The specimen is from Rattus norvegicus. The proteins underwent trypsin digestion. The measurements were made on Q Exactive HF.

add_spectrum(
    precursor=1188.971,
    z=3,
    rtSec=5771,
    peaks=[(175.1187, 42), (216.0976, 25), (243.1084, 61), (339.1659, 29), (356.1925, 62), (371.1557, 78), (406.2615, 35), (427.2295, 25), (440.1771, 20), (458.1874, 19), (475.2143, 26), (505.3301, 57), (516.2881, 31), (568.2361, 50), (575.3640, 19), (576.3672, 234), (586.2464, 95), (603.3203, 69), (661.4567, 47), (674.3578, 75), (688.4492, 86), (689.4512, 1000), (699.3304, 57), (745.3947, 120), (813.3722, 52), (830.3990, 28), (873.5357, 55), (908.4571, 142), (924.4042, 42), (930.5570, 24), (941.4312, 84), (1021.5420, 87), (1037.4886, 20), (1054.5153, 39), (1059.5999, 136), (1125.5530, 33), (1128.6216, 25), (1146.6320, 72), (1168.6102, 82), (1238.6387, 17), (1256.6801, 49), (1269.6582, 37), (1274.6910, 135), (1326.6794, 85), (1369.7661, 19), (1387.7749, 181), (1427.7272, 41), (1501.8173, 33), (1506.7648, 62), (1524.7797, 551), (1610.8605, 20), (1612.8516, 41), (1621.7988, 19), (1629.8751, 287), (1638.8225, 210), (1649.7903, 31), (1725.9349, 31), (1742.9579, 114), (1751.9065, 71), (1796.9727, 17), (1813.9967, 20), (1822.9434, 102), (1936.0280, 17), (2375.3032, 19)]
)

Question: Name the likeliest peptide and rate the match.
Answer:
1. (tmtpro)-TVAIPSGESQINQIALNPTGTFLYAASGNAVR [99%]

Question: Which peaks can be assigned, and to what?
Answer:
175.12: y(1)
516.29: y(5)
603.32: y(6)
674.36: y(7)
745.39: y(8)
908.46: y(9)
1021.54: y(10)
1168.61: y(11)
1269.66: y(12)
1326.68: y(13)
1427.73: y(14)
1524.78: y(15)
1638.82: y(16)
1751.91: y(17)
1822.94: y(18)
1936.03: y(19)
406.26: b(1)
505.33: b(2)
576.37: b(3)
689.45: b(4)
873.54: b(6)
930.56: b(7)
1059.60: b(8)
1146.63: b(9)
1274.69: b(10)
1387.77: b(11)
1501.82: b(12)
1629.88: b(13)
1742.96: b(14)
1814.00: b(15)
1506.76: y(15)-H2O
1621.80: y(16)-NH3
1128.62: b(9)-H2O
1256.68: b(10)-H2O
1369.77: b(11)-H2O
1612.85: b(13)-NH3
1725.93: b(14)-NH3
1796.97: b(15)-NH3
661.46: a(4)
216.10: internal-SQ
243.11: internal-NQ
356.19: internal-QIN
371.16: internal-PSGE
427.23: internal-NQIA
458.19: internal-PSGES
586.25: internal-PSGESQ

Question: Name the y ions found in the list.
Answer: y1, y5, y6, y7, y8, y9, y10, y11, y12, y13, y14, y15, y16, y17, y18 and y19.